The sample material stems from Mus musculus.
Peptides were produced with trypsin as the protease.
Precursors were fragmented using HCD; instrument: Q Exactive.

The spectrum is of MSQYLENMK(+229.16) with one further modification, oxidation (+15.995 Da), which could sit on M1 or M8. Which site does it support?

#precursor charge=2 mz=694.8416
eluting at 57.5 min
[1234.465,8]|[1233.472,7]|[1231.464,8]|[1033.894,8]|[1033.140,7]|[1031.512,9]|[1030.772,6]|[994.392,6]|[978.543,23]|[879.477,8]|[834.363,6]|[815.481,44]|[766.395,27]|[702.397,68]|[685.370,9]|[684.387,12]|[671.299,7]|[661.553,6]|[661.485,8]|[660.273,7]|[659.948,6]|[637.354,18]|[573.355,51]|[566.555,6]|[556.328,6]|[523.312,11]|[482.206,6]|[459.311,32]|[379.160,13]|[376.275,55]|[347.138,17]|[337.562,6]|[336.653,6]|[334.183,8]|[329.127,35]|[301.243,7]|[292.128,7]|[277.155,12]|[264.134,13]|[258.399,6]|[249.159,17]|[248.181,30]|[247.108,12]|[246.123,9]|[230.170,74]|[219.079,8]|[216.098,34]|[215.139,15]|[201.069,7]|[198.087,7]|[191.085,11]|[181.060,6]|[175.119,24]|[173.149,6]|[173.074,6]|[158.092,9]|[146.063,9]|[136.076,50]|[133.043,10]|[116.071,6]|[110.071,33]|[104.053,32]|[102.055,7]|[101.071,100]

The site is M8: MSQYLENM(+15.99)K(+229.16). Putting the modification on M8 matches b3 at 347.138, y3 at 637.354 and y4 at 766.395; putting it on M1 does not.

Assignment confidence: firm, 99%
Ions assigned:
imm. Q: 101.071
tag ion: 230.170
y4-CH4SO: 702.397
y1: 376.275
y3-CH4SO: 573.355
imm. Y: 136.076
y5-CH4SO: 815.481
b3-H2O: 329.127
imm. M: 104.053
y2-CH4SO: 459.311
y4: 766.395
y6-CH4SO: 978.543
y3: 637.354
b3: 347.138
SQY internal: 379.160
a2: 191.085
y2: 523.312
b2: 219.079
y5: 879.477
imm. E: 102.055
b2-H2O: 201.069